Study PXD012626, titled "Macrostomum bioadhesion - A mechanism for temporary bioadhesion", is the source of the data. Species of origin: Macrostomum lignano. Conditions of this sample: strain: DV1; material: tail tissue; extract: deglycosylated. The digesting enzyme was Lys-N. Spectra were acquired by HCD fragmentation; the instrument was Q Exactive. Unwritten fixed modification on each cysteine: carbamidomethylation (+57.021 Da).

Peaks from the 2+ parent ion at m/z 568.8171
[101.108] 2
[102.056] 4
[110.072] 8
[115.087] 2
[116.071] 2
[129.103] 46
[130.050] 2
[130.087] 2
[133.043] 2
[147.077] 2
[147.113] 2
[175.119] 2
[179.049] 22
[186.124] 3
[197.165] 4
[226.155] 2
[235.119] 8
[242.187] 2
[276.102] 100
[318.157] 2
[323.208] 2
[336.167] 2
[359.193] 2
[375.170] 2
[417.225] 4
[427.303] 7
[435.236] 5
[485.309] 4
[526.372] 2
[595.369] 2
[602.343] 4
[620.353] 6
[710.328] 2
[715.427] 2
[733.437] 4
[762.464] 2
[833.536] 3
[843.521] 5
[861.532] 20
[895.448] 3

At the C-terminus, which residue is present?
That is cysteine (C).

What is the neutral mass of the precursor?
Take the m/z, subtract 1.00728, multiply what remains by 2, and you get 1135.620 Da.

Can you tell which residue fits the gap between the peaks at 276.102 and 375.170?
The gap is 99.068, which matches valine (V), residue mass 99.068.

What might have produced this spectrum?
KIGKPHTVPC (confidence 0.99)

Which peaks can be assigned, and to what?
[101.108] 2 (a1)
[102.056] 4 (n/a)
[110.072] 8 (imm. H)
[115.087] 2 (n/a)
[116.071] 2 (n/a)
[129.103] 46 (n/a)
[130.050] 2 (n/a)
[130.087] 2 (n/a)
[133.043] 2 (imm. C(cam))
[147.077] 2 (n/a)
[147.113] 2 (n/a)
[175.119] 2 (n/a)
[179.049] 22 (y1)
[186.124] 3 (internal-GK)
[197.165] 4 (n/a)
[226.155] 2 (internal-KP)
[235.119] 8 (internal-PH)
[242.187] 2 (b2)
[276.102] 100 (y2)
[318.157] 2 (internal-PHT-H2O)
[323.208] 2 (n/a)
[336.167] 2 (internal-PHT)
[359.193] 2 (n/a)
[375.170] 2 (y3)
[417.225] 4 (n/a)
[427.303] 7 (b4)
[435.236] 5 (internal-PHTV)
[485.309] 4 (n/a)
[526.372] 2 (n/a)
[595.369] 2 (n/a)
[602.343] 4 (n/a)
[620.353] 6 (n/a)
[710.328] 2 (y6)
[715.427] 2 (n/a)
[733.437] 4 (n/a)
[762.464] 2 (b7)
[833.536] 3 (a8)
[843.521] 5 (b8-H2O)
[861.532] 20 (b8)
[895.448] 3 (y8)

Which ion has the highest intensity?
m/z 276.102 is identified as y2, representing the last 2 residues (PC), charge 1+.

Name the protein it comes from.
Small ribosomal subunit protein uS5 (A0A1I8HXS2), residues 169 to 178; number of other genes with the same peptide: 8.

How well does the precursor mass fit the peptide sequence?
Compared with the calculated m/z (568.8159), the error amounts to +2.2 ppm.